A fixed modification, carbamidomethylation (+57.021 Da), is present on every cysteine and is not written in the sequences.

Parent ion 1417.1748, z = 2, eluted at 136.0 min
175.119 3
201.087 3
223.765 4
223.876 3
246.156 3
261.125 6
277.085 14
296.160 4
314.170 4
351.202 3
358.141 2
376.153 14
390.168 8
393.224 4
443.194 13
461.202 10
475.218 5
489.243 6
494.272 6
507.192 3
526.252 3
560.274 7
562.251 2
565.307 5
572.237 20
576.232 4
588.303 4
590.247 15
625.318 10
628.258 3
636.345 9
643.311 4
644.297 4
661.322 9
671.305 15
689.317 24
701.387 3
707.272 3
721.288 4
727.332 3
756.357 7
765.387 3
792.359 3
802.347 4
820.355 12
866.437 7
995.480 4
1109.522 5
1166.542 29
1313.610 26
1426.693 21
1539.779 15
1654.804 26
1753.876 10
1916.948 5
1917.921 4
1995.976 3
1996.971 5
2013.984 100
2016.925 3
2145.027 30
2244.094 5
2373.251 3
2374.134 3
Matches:
  EALM[Oxidation]EVMPYVDILFGNETEAATFAR (confidence 99%)
Monoisotopic mass: 2832.3350 Da
Precursor mass error: +0.0 ppm
Backbone bonds with an ion: 23 of 24
Protein's organism: Rattus norvegicus
Order not fixed by the main ion series: E1-A2
Peak labels: y1 (175.119), b2 (201.087), y2 (246.156), LM[Oxidation] internal (261.125), M[Oxidation]E internal (277.085), b3-H2O (296.160), b3 (314.170), M[Oxidation]EV-H2O internal (358.141), M[Oxidation]EV internal (376.153), LM[Oxidation]E internal (390.168), y3 (393.224), b4-H2O (443.194), b4 (461.202), PYVD internal (475.218), y4 (494.272), M[Oxidation]EVM internal (507.192), b5-CH4SO (526.252), a5 (562.251), y5 (565.307), b5-H2O (572.237), PYVDI internal (588.303), b5 (590.247), b6-CH4SO (625.318), y6 (636.345), a6 (661.322), b6-H2O (671.305), b6 (689.317), PYVDIL internal (701.387), b7-CH4SO (756.357), y7 (765.387), a7 (792.359), b7-H2O (802.347), b7 (820.355), y8 (866.437), y9 (995.480), y10 (1109.522), y11 (1166.542), y12 (1313.610), y13 (1426.693), y14 (1539.779), y15 (1654.804), y16 (1753.876), y17 (1916.948), y18-H2O (1995.976), y18-NH3 (1996.971), y18 (2013.984), y19 (2145.027), y20 (2244.094)

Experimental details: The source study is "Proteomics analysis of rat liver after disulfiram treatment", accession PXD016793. Taxonomy: Rattus norvegicus. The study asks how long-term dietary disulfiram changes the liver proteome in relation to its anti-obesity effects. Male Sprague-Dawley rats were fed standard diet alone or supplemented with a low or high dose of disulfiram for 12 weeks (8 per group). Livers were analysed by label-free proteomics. enzyme=trypsin. Instrument: Q Exactive, HCD.